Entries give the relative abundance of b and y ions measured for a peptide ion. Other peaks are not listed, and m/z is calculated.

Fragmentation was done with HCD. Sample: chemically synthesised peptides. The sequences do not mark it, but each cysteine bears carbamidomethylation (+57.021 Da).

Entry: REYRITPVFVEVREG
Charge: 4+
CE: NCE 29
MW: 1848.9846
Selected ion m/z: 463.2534
306.171 <15> (b7+++)
344.685 <31> (y6++)
361.183 <42> (y3+)
388.217 <32> (b9+++)
410.227 <298> (b6++)
458.754 <34> (b7++)
460.251 <329> (y4+)
508.288 <911> (b8++)
581.822 <999> (b9++)
589.294 <718> (y5+)
631.356 <144> (b10++)
688.362 <243> (y6+)
695.878 <61> (b11++)
835.431 <63> (y7+)

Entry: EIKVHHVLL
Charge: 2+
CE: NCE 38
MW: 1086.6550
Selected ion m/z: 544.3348
132.102 <252> (y1+)
243.134 <214> (b2+)
245.186 <984> (y2+)
371.229 <107> (b3+)
372.711 <503> (b6++)
422.245 <103> (b7++)
423.271 <80> (y7++)
470.297 <306> (b4+)
478.787 <66> (b8++)
481.313 <508> (y4+)
607.356 <999> (b5+)
618.372 <392> (y5+)
717.441 <222> (y6+)
744.415 <596> (b6+)
843.484 <151> (b7+)
845.536 <381> (y7+)

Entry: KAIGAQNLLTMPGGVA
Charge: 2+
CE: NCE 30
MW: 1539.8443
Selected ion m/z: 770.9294
189.123 <49> (y2+)
200.139 <13> (b2+)
246.145 <15> (y3+)
303.166 <17> (y4+)
313.223 <29> (b3+)
370.245 <6> (b4+)
398.737 <25> (b8++)
400.219 <999> (y5+)
441.282 <35> (b5+)
455.279 <8> (b9++)
505.803 <54> (b10++)
531.260 <105> (y6+)
569.341 <34> (b6+)
571.324 <15> (b11++)
619.850 <8> (b12++)
632.307 <11> (y7+)
648.361 <11> (b13++)
676.871 <17> (b14++)
683.383 <27> (b7+)
726.406 <8> (b15++)
745.391 <6> (y8+)
796.468 <75> (b8+)
909.552 <98> (b9+)
1010.599 <135> (b10+)
1141.640 <355> (b11+)
1295.714 <7> (b13+)
1352.735 <37> (b14+)

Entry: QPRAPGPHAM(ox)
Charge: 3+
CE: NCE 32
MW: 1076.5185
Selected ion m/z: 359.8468
166.053 <999> (y1+)
237.090 <609> (y2+)
313.142 <169> (y6++)
352.696 <54> (b7++)
374.149 <534> (y3+)
382.220 <246> (b3+)
421.225 <92> (b8++)
456.744 <270> (b9++)
471.202 <658> (y4+)
475.237 <214> (y9++)
528.224 <567> (y5+)
607.331 <112> (b6+)
625.276 <258> (y6+)

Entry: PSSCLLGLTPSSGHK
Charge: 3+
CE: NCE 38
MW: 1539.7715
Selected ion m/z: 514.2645
147.113 <653> (y1+)
185.092 <166> (b2+)
272.124 <47> (b3+)
284.172 <176> (y2+)
306.659 <295> (y6++)
357.182 <44> (y7++)
428.225 <165> (y4+)
432.155 <267> (b4+)
515.257 <321> (y5+)
545.239 <324> (b5+)
612.310 <999> (y6+)
635.335 <44> (y12++)
658.323 <101> (b6+)
713.358 <195> (y7+)
715.344 <176> (b7+)
828.428 <58> (b8+)
883.463 <124> (y9+)

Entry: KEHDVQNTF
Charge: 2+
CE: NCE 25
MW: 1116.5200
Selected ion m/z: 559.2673
166.086 <120> (y1+)
258.145 <23> (b2+)
267.134 <226> (y2+)
369.182 <42> (b6++)
381.177 <71> (y3+)
395.204 <79> (b3+)
426.204 <193> (b7++)
476.728 <999> (b8++)
509.235 <71> (y4+)
510.231 <106> (b4+)
608.304 <15> (y5+)
609.299 <191> (b5+)
723.331 <16> (y6+)
737.358 <240> (b6+)
851.401 <258> (b7+)
860.390 <43> (y7+)
952.448 <110> (b8+)
989.432 <11> (y8+)

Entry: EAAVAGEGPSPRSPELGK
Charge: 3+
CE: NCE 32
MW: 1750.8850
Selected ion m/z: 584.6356
147.113 <91> (y1+)
159.113 <4> (y3++)
201.087 <127> (b2+)
204.134 <164> (y2+)
272.124 <186> (b3+)
317.218 <108> (y3+)
371.193 <31> (b4+)
442.253 <11> (y8++)
534.296 <59> (y10++)
543.314 <20> (y5+)
562.807 <309> (y11++)
627.328 <66> (y12++)
630.346 <13> (y6+)
655.839 <546> (y13++)
691.357 <999> (y14++)
740.891 <152> (y15++)
776.410 <123> (y16++)
803.397 <8> (b17++)
811.928 <15> (y17++)
883.500 <40> (y8+)
966.453 <4> (b11+)
970.532 <11> (y9+)
1067.584 <35> (y10+)
1124.606 <34> (y11+)
1310.670 <7> (y13+)
1381.707 <7> (y14+)

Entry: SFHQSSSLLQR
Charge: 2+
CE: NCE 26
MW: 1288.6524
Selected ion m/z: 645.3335
175.119 <38> (y1+)
235.108 <15> (b2+)
303.178 <32> (y2+)
372.167 <243> (b3+)
416.262 <34> (y3+)
459.754 <15> (y8++)
500.225 <125> (b4+)
528.283 <999> (y9++)
529.346 <12> (y4+)
587.257 <38> (b5+)
601.817 <47> (y10++)
616.378 <38> (y5+)
703.410 <101> (y6+)
790.442 <351> (y7+)
874.405 <14> (b8+)
918.500 <405> (y8+)
987.489 <19> (b9+)
1055.559 <57> (y9+)
1115.548 <24> (b10+)

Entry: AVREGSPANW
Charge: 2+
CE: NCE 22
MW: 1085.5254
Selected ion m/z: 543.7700
171.113 <31> (b2+)
205.097 <563> (y1+)
319.140 <437> (y2+)
327.214 <41> (b3+)
349.185 <48> (b7++)
384.704 <65> (b8++)
390.177 <14> (y3+)
441.725 <371> (b9++)
456.257 <23> (b4+)
487.230 <334> (y4+)
513.278 <52> (b5+)
574.262 <29> (y5+)
600.310 <497> (b6+)
631.283 <6> (y6+)
697.363 <13> (b7+)
760.326 <18> (y7+)
768.400 <702> (b8+)
882.443 <999> (b9+)
916.427 <72> (y8+)

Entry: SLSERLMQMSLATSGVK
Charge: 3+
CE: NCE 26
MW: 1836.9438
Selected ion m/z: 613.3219
147.113 <107> (y1+)
201.123 <161> (b2+)
390.235 <47> (y4+)
473.245 <102> (b8++)
491.282 <47> (y5+)
538.765 <47> (b9++)
562.320 <219> (y6+)
582.281 <34> (b10++)
675.404 <169> (y7+)
711.384 <28> (y13++)
762.436 <233> (y8+)
775.905 <47> (y14++)
817.424 <113> (b7+)
819.421 <999> (y15++)
893.476 <128> (y9+)
945.482 <142> (b8+)

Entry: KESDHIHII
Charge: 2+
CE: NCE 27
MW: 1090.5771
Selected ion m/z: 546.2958
132.102 <222> (y1+)
245.186 <240> (y2+)
424.206 <684> (b7++)
480.749 <999> (b8++)
632.388 <171> (y5+)
834.447 <181> (y7+)
847.406 <435> (b7+)
963.489 <222> (y8+)

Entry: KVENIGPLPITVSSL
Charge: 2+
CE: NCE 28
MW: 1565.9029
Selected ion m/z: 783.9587
132.102 <57> (y1+)
219.134 <313> (y2+)
228.171 <25> (b2+)
306.166 <334> (y3+)
357.213 <52> (b3+)
369.711 <19> (b7++)
405.234 <81> (y4+)
426.253 <34> (b8++)
471.256 <37> (b4+)
474.779 <187> (b9++)
506.282 <165> (y5+)
531.321 <72> (b10++)
581.845 <326> (b11++)
584.340 <374> (b5+)
619.366 <11> (y6+)
631.379 <83> (b12++)
641.362 <97> (b6+)
674.895 <144> (b13++)
716.419 <432> (y7+)
718.411 <24> (b14++)
738.414 <14> (b7+)
851.499 <999> (b8+)
926.556 <39> (y9+)
948.551 <33> (b9+)
983.577 <169> (y10+)
1061.635 <528> (b10+)
1096.661 <22> (y11+)
1162.683 <218> (b11+)
1210.704 <17> (y12+)
1261.751 <221> (b12+)
1348.783 <66> (b13+)

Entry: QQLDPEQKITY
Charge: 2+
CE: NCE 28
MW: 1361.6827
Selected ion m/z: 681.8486
182.081 <731> (y1+)
257.124 <437> (b2+)
283.129 <865> (y2+)
439.735 <387> (y7++)
485.235 <202> (b4+)
524.308 <170> (y4+)
839.389 <155> (b7+)
878.462 <999> (y7+)
993.489 <216> (y8+)
1106.573 <189> (y9+)